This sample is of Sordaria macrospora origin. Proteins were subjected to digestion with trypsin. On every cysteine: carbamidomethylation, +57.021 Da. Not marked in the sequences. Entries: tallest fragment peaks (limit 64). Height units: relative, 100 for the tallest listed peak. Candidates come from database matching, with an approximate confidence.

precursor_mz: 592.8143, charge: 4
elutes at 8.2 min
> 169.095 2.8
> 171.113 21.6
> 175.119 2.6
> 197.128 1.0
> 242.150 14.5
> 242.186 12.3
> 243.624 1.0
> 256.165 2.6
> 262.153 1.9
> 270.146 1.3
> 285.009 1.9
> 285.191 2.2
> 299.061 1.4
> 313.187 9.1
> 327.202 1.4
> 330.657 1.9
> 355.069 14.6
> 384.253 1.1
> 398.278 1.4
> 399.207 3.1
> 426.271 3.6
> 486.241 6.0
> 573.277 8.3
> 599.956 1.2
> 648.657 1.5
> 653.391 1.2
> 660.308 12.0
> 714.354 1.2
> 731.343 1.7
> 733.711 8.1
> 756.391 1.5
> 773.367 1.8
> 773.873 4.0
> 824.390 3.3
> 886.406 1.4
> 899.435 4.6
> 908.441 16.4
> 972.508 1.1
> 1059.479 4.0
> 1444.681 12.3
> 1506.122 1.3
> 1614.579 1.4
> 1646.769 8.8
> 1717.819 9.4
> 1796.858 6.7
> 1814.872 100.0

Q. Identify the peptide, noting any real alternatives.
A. AVAALKPATTGTARPGSSASSSHSR
Est. probability: 0.99

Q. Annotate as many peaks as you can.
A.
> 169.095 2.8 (internal PA)
> 171.113 21.6 (b2+)
> 175.119 2.6 (y1+)
> 197.128 1.0 (n/a)
> 242.150 14.5 (b3+)
> 242.186 12.3 (internal LK)
> 243.624 1.0 (y4++)
> 256.165 2.6 (internal AAL)
> 262.153 1.9 (y2+)
> 270.146 1.3 (internal PAT)
> 285.009 1.9 (n/a)
> 285.191 2.2 (a4+)
> 299.061 1.4 (n/a)
> 313.187 9.1 (b4+)
> 327.202 1.4 (n/a)
> 330.657 1.9 (y6++)
> 355.069 14.6 (n/a)
> 384.253 1.1 (n/a)
> 398.278 1.4 (a5+)
> 399.207 3.1 (y3+)
> 426.271 3.6 (b5+)
> 486.241 6.0 (y4+)
> 573.277 8.3 (y5+)
> 599.956 1.2 (n/a)
> 648.657 1.5 (n/a)
> 653.391 1.2 (n/a)
> 660.308 12.0 (y6+)
> 714.354 1.2 (n/a)
> 731.343 1.7 (y7+)
> 733.711 8.1 (n/a)
> 756.391 1.5 (n/a)
> 773.367 1.8 (y16++)
> 773.873 4.0 (n/a)
> 824.390 3.3 (n/a)
> 886.406 1.4 (n/a)
> 899.435 4.6 (y19-NH3++)
> 908.441 16.4 (n/a)
> 972.508 1.1 (n/a)
> 1059.479 4.0 (y11+)
> 1444.681 12.3 (y15+)
> 1506.122 1.3 (n/a)
> 1614.579 1.4 (n/a)
> 1646.769 8.8 (y17+)
> 1717.819 9.4 (y18+)
> 1796.858 6.7 (y19-H2O+)
> 1814.872 100.0 (y19+)